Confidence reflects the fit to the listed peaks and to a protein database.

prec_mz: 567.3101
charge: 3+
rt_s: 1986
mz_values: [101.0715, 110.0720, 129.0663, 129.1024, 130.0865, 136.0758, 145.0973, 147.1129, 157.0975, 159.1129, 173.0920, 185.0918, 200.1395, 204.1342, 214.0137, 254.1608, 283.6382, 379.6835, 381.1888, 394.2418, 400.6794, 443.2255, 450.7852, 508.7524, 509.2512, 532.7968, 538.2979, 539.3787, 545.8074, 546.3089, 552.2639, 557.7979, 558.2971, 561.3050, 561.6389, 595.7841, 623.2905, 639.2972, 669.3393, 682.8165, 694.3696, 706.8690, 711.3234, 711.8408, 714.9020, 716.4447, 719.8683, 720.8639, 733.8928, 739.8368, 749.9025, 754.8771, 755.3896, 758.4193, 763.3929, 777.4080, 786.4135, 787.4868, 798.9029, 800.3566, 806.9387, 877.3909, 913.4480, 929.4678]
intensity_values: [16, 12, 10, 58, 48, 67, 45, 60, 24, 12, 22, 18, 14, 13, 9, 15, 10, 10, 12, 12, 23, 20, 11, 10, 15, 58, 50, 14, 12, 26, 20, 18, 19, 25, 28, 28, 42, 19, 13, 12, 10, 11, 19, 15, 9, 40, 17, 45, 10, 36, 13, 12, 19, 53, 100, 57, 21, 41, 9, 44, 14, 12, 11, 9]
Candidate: SPSQRDEIAGARATLK
P(correct): 99%
Molecular formula: C70H122N24O25; Calculated mass: 1698.9013 Da; Protein match: Catenin alpha-3 (Ctnna3, Q65CL1); Species: Mus musculus; Measured neutral mass: 1698.908 Da
Fragment annotation:
mz,ion
147.11,y1 +K
716.44,y7
787.49,y8 +A
394.24,y8²⁺
450.79,y9²⁺ +I
714.90,y13²⁺
758.42,y14²⁺ +S
806.94,y15²⁺ +P
538.30,y15³⁺
185.09,b2 +SP
800.36,b7
400.68,b7²⁺
913.45,b8 +I
720.86,b14²⁺
777.41,b15²⁺ +L
129.10,y1-H2O
130.09,y1-NH3
749.90,y14-NH3²⁺
157.10,a2
561.31,prec-H2O³⁺
561.64,prec-NH3³⁺
101.07,immonium Q

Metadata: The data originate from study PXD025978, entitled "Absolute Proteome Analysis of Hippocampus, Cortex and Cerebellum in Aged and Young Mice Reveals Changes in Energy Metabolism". This sample is of Mus musculus origin. The sample: strain: C57BL/10J; extract: SDS lysate, MED FASP LysC and trypsin digest. Cleaved with trypsin. Measured on Q Exactive HF (HCD).